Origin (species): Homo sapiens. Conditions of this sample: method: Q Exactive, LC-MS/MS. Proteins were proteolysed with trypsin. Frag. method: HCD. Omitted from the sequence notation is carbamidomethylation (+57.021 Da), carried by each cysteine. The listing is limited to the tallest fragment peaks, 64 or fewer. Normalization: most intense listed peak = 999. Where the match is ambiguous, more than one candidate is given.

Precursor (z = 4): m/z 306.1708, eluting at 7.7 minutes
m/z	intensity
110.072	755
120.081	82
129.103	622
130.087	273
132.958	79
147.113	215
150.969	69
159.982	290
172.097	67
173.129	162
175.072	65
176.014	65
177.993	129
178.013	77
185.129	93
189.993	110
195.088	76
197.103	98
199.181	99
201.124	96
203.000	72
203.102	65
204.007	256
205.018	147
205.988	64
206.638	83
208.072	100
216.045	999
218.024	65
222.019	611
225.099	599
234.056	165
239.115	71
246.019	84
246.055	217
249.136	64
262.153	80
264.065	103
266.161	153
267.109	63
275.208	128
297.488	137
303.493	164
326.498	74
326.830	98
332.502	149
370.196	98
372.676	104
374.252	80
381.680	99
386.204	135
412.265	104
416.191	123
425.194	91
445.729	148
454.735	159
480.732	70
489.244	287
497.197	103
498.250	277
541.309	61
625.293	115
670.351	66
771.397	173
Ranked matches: {"ILSHTEEHKK": "confident"}
Modifications: none
Chemical formula: C53H88N16O17
Theoretical neutral mass: 1220.6513 Da
Precursor mass error: +2.3 ppm
Matched intensity: 39%
Backbone bonds with an ion: 9 of 9
Precursor neutral mass: 1220.654 Da
Assigned peaks: Imm-H 110.07, y1-H2O 129.10, y1-NH3 130.09, y1 147.11, a2 199.18, y3 2+ 206.64, y4-H2O 2+ 262.15, y2 275.21, y7 3+ 303.49, y8 3+ 332.50, y9 3+ 370.20, y6 2+ 386.20, y3 412.27, y7-H2O 2+ 445.73, y7 2+ 454.74, y8-H2O 2+ 489.24, internal-HTEE 497.20, y8 2+ 498.25, y4 541.31, y5 670.35, y6 771.40